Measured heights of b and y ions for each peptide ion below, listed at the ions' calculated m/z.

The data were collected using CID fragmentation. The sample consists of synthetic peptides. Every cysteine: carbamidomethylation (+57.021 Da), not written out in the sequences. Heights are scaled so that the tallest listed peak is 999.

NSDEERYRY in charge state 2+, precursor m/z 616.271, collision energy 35
182.081 22 y1
202.082 37 b2
317.109 19 b3
329.177 256 y4++
338.182 102 y2
366.151 5 b6++
393.698 432 y5++
446.152 37 b4
447.683 9 b7++
458.220 896 y6++
501.246 155 y3
515.733 153 y7++
525.734 999 b8++
559.249 63 y8++
575.194 62 b5
657.347 107 y4
731.295 73 b6
786.389 31 y5
894.359 50 b7
915.432 6 y6
1030.459 3 y7
1050.460 14 b8
1117.491 1 y8

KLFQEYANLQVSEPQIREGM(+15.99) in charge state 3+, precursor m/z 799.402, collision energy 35
223.075 2 y2
242.186 30 b2
259.160 19 b4++
311.155 33 y5++
352.117 21 y3
389.255 37 b3
405.213 30 b6++
423.711 320 y7++
488.232 53 y8++
508.218 204 y4
517.313 41 b4
531.748 130 y9++
554.295 82 b9++
581.282 72 y10++
618.325 88 b10++
621.302 82 y5
645.311 109 y11++
646.356 79 b5
667.859 212 b11++
711.375 177 b12++
749.361 213 y6
758.875 298 y13++
775.896 319 b13++
809.419 30 b6
824.422 55 b14++
846.414 999 y7
875.925 21 y15++
880.456 123 b7
888.452 70 b15++
940.446 46 y16++
944.994 172 b16++
975.456 188 y8
994.499 56 b8
1004.476 24 y17++
1062.488 293 y9
1078.010 45 y18++
1087.566 222 b18++
1107.583 95 b9
1116.076 326 b19++
1134.552 140 y19++
1161.557 75 y10
1235.642 79 b10
1289.615 28 y11
1334.710 85 b11
1421.742 11 b12
1550.785 61 b13

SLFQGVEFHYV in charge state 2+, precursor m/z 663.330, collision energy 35
201.123 32 b2
281.150 58 y2
348.192 94 b3
397.198 3 y6++
418.208 152 y3
425.708 1 y7++
476.250 82 b4
489.738 56 y8++
523.259 11 b9++
533.272 53 b5
563.272 999 y9++
565.277 214 y4
604.790 233 b10++
619.814 31 y10++
632.340 243 b6
694.320 546 y5
761.383 88 b7
793.388 108 y6
850.409 591 y7
908.451 74 b8
978.468 182 y8
1045.510 66 b9
1125.536 169 y9
1208.573 9 b10

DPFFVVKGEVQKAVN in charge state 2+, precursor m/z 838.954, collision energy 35
303.166 4 y3
360.155 77 b3
394.219 11 y7++
417.231 4 b7++
431.261 35 y4
507.224 122 b4
510.263 4 b9++
536.311 6 y10++
559.320 27 y5
585.846 6 y11++
606.292 206 b5
623.827 10 b11++
658.388 41 y6
659.380 45 y12++
687.874 41 b12++
705.361 254 b6
723.393 233 b13++
732.914 71 y13++
772.927 589 b14++
781.440 999 y14++
787.431 27 y7
833.456 2 b7
844.452 36 y8
890.477 21 b8
972.547 96 y9
1019.520 64 b9
1071.616 85 y10
1118.588 70 b10
1170.684 51 y11
1246.647 105 b11
1317.753 32 y12
1374.742 31 b12
1445.779 10 b13
1464.821 1 y13
1544.847 4 b14

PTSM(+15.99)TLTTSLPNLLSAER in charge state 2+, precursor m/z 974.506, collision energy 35
286.140 3 b3
304.162 11 y2
375.199 30 y3
433.175 22 b4
462.231 114 y4
534.223 27 b5
550.309 14 y10++
575.315 130 y5
647.307 88 b6
651.357 28 y12++
688.399 41 y6
748.355 53 b7
758.422 36 y14++
802.442 52 y7
831.940 76 y15++
849.402 97 b8
875.456 32 y16++
899.495 999 y8
936.434 88 b9
1012.579 238 y9
1049.518 72 b10
1099.611 255 y10
1146.571 27 b11
1200.658 248 y11
1260.614 27 b12
1301.706 366 y12
1373.698 52 b13
1414.790 45 y13
1486.782 30 b14
1515.838 54 y14
1573.814 14 b15
1644.851 15 b16
1662.873 9 y15
1749.905 3 y16
1773.894 49 b17
1850.953 5 y17

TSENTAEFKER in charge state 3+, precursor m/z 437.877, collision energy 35
175.119 35 y1
189.087 155 b2
216.632 10 y3++
290.166 106 y4++
304.162 11 y2
318.130 10 b3
354.687 9 y5++
390.206 36 y6++
432.173 474 b4
432.257 474 y3
497.751 263 y8++
504.735 6 b9++
533.220 15 b5
562.273 999 y9++
569.257 7 b10++
579.325 25 y4
604.257 4 b6
605.789 510 y10++
708.367 13 y5
733.300 11 b7
779.405 11 y6
880.368 1 b8
880.452 1 y7
994.495 3 y8

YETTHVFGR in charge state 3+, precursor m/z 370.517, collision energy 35
175.119 24 y1
190.108 1 y3++
232.140 33 y2
239.642 42 y4++
293.113 357 b2
308.172 149 y5++
316.637 72 b5++
358.696 456 y6++
366.172 1 b6++
379.209 165 y3
394.161 10 b3
409.219 999 y7++
468.217 2 b8++
473.741 302 y8++
478.277 110 y4
615.336 36 y5
632.267 42 b5
716.384 2 y6
731.336 1 b6

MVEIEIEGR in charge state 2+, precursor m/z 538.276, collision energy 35
175.119 9 y1
231.116 293 b2
232.140 136 y2
302.158 6 y5++
358.701 3 y6++
360.159 303 b3
361.183 221 y3
423.222 43 y7++
473.243 219 b4
474.267 315 y4
602.285 143 b5
603.310 556 y5
715.370 91 b6
716.394 465 y6
844.412 80 b7
845.436 999 y7
901.434 13 b8
944.505 78 y8

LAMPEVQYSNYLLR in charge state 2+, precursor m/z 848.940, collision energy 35
288.203 11 y2
316.169 6 b3
401.287 16 y3
413.222 1 b4
542.264 9 b5
564.350 22 y4
578.311 2 y9++
641.333 43 b6
678.393 27 y5
691.359 999 y11++
756.879 398 y12++
765.425 85 y6
769.391 38 b7
792.398 8 y13++
928.489 125 y7
932.455 31 b8
1019.487 9 b9
1056.547 153 y8
1133.530 9 b10
1155.616 60 y9
1284.658 16 y10
1296.593 13 b11
1381.711 150 y11
1409.677 12 b12
1512.752 5 y12
1522.761 14 b13
1583.789 1 y13

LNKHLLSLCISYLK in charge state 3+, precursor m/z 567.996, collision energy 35
212.134 10 y3++
228.134 70 b2
247.148 19 b4++
260.197 48 y2
303.690 62 b5++
312.192 24 y5++
356.229 40 b3
360.232 430 b6++
392.207 154 y6++
403.748 183 b7++
423.260 126 y3
448.749 160 y7++
492.265 177 y8++
493.288 128 b4
510.292 486 y4
540.305 378 b9++
596.847 157 b10++
605.349 49 y10++
606.372 375 b5
623.376 580 y5
640.363 112 b11++
719.456 334 b6
721.895 162 b12++
737.926 311 y12++
778.437 334 b13++
783.407 999 y6
794.948 463 y13++
806.488 175 b7
896.491 239 y7
919.572 93 b8
983.523 578 y8
1079.603 23 b9
1096.607 78 y9
1192.687 4 b10
1209.691 24 y10
1279.719 1 b11
1346.750 10 y11
1442.782 2 b12

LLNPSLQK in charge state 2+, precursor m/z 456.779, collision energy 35
147.113 9 y1
227.175 292 b2
238.147 1 y4++
275.171 7 y2
286.674 7 y5++
341.218 201 b3
343.695 95 y6++
388.255 4 y3
400.237 23 y7++
438.271 10 b4
475.287 7 y4
525.303 2 b5
572.340 436 y5
638.387 5 b6
686.383 999 y6
766.446 21 b7
799.467 24 y7

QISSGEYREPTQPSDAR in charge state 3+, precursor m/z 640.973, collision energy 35
181.095 1 y3++
242.150 40 b2
246.156 516 y2
273.138 44 y5++
329.182 14 b3
337.167 7 y6++
361.183 26 y3
387.691 1 y7++
416.214 4 b4
436.217 62 y8++
448.215 16 y4
461.225 3 b8++
473.235 6 b5
500.738 17 y9++
525.746 15 b9++
545.268 391 y5
574.273 3 b10++
578.789 153 y10++
602.278 22 b6
624.796 30 b11++
660.321 537 y11++
673.326 54 y6
688.826 31 b12++
724.842 99 y12++
737.352 2 b13++
753.353 282 y13++
765.341 7 b7
774.374 25 y7
796.869 180 y14++
838.382 144 b15++
840.385 999 y15++
871.427 35 y8
896.927 14 y16++
921.442 3 b8
1000.469 8 y9
1050.485 7 b9
1248.585 1 b11
1319.634 1 y11
1376.644 4 b12

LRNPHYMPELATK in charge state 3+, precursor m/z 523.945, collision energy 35
147.113 1 y1
241.148 2 b4++
248.160 31 y2
270.192 32 b2
281.166 5 y5++
309.677 260 b5++
319.198 22 y3
329.692 115 y6++
384.235 53 b3
391.209 649 b6++
395.212 39 y7++
432.282 114 y4
456.729 804 b7++
476.744 43 y8++
481.288 27 b4
505.255 38 b8++
545.273 45 y9++
561.324 19 y5
569.777 170 b9++
593.800 63 y10++
618.347 343 b5
626.319 118 b10++
650.821 12 y11++
658.377 999 y6
661.837 262 b11++
712.361 78 b12++
728.872 22 y12++
781.410 67 b6
789.417 359 y7
912.451 105 b7
952.481 244 y8
1138.546 3 b9

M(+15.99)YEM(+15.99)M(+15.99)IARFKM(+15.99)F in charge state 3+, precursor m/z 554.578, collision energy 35
166.086 27 y1
221.112 5 y3++
311.106 129 b2
313.122 91 y2
372.697 78 y5++
408.215 158 y6++
440.149 132 b3
441.217 36 y3
464.757 142 y7++
537.724 72 b8++
538.275 216 y8++
587.184 20 b4
588.285 39 y4
611.259 10 b9++
611.793 686 y9++
675.306 158 b10++
676.314 999 y10++
734.219 21 b5
744.386 15 y5
748.824 55 b11++
757.846 451 y11++
815.423 21 y6
847.303 9 b6
918.341 9 b7
928.507 9 y7
1074.442 6 b8
1075.543 6 y8
1221.510 13 b9
1222.578 6 y9
1349.605 3 b10
1351.621 1 y10